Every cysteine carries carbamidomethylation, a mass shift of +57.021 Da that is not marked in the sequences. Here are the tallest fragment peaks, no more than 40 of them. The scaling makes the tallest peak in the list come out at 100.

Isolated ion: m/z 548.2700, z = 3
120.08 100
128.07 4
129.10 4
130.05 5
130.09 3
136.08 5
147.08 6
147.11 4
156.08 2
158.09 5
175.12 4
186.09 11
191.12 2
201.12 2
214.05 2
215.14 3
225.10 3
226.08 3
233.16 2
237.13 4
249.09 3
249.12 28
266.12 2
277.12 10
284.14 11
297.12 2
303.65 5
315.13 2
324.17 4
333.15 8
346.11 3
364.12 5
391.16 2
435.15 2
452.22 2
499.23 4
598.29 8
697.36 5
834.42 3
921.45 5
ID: FENAFLSHVVSQHQ
P(correct): 0.99
Not ruled out: none found
Modifications: none | Formula: C74H107N21O22 | Calculated mass: 1641.7900 Da | Mass error: -1.1 ppm | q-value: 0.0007 | Source protein: ATP synthase F(1) complex subunit alpha, mitochondrial (ATP5F1A, P25705) | Residues: 507-520 | Organism: Homo sapiens | Observed mass: 1641.788 Da | Termini: one end was not made by the enzyme | Order not fixed by the main ion series: F1-E2, A4-L6, S11-Q12
Peak assignments:
mz,ion
120.08,imm F
130.05,y1-NH3+
147.08,y1+
201.12,int. LS
225.10,int. SH
237.13,int. HV
249.12,a2+
266.12,y2-H2O+
277.12,b2+
284.14,y2+
297.12,int. ENA-H2O
315.13,int. ENA
324.17,int. SHV
333.15,int. NAF
391.16,b3+
452.22,y8-H2O++
499.23,y4+
598.29,y5+
697.36,y6+
834.42,y7+
921.45,y8+

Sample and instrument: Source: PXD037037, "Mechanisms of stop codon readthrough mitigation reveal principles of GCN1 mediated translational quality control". The study's record names Caenorhabditis elegans and Homo sapiens. Enzymatic digestion was performed using trypsin. The fragmentation method was HCD, and the measurements were made on Q Exactive HF.